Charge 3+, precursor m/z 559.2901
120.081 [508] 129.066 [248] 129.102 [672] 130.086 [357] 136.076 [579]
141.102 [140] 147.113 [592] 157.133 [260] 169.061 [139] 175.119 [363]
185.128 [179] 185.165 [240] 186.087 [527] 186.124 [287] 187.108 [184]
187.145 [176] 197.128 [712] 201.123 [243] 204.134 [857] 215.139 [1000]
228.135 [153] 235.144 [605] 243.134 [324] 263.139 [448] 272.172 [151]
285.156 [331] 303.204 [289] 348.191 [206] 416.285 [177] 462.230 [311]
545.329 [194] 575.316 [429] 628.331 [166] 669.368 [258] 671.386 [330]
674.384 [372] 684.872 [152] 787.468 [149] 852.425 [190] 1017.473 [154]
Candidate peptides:
1. ANVVSDSSEIVLNGGSK (prob. 0.98)
Chemical formula: C69H118N20O28
Calculated monoisotopic mass: 1674.8424 Da
Explained intensity: 30%
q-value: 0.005
Protein: V-type proton ATPase 116 kDa subunit a 2 (vha-5, G5EEK9)
Organism: Caenorhabditis elegans
Ions assigned:
ion	m/z
y1-H2O	129.102
y1-NH3	130.086
y1	147.113
b2-NH3	169.061
b2	186.087
b3	285.156
y4	348.191
y5	462.230
y6	575.316
y7	674.384
y8	787.468

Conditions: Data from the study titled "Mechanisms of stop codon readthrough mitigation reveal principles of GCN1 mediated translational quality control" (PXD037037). The study covers Caenorhabditis elegans and Homo sapiens. Cleavage enzyme: trypsin. The instrument was Q Exactive HF, and the fragmentation method was HCD.